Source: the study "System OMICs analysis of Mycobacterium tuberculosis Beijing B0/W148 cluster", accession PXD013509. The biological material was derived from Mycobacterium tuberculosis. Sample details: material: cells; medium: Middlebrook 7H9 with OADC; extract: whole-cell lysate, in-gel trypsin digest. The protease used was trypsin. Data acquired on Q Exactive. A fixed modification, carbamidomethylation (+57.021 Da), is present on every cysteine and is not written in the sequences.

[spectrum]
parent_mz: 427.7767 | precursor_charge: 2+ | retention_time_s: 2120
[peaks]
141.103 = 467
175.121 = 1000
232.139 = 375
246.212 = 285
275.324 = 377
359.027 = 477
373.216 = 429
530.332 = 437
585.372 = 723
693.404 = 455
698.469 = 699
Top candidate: GVIVIPTR, 0.99
Modifications: none; Chemical formula: C39H71N11O10; Monoisotopic mass: 853.5385 Da; Share of listed intensity explained: 50%; Backbone bonds with an ion: 4 of 7; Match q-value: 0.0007; Precursor neutral mass: 853.539 Da; Stretches of unproven order: G1-V2, V4-I5, P6-T7
Peak assignments: y1 at 175.121, y3 at 373.216, y5 at 585.372, y6 at 698.469